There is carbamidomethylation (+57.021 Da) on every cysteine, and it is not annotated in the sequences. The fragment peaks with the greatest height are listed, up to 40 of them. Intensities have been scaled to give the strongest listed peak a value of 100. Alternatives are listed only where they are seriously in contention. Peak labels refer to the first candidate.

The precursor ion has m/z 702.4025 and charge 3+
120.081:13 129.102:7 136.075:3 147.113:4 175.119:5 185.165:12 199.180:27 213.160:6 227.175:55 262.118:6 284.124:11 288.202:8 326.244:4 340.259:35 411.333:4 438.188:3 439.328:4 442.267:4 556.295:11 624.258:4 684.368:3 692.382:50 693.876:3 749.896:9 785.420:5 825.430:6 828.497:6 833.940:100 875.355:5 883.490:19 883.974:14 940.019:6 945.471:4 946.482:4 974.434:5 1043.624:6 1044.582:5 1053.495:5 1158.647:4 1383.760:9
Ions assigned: 175.119 -> y1 | 288.202 -> y2 | 828.497 -> y7 | 1043.624 -> y9 | 1158.647 -> y10 | 1383.760 -> y12 | 692.382 -> y12(2+) | 749.896 -> y13(2+) | 785.420 -> y14(2+) | 833.940 -> y15(2+) | 940.019 -> y17(2+) | 227.175 -> b2 | 340.259 -> b3 | 439.328 -> b4 | 825.430 -> y15-NH3(2+) | 1044.582 -> b10-H2O | 199.180 -> a2 | 411.333 -> a4 | 185.165 -> internal LV-CO | 213.160 -> internal LV | 284.124 -> internal PAD | 326.244 -> internal LLV | 624.258 -> internal PADPQD
Candidate: LLLVPADPQDSKNAILEIR 0.99
Mods: none; Theoretical neutral mass: 2104.1892 Da; Intensity explained: 77%; Cleavages seen: 11 of 18; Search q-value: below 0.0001; Species: Bacteroides intestinalis; Observed mass: 2104.186 Da

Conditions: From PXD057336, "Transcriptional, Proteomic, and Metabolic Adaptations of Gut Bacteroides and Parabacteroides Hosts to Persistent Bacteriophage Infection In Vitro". The peptides result from digestion with trypsin. For these measurements the instrument was Orbitrap Exploris 480 and fragmentation was done by HCD.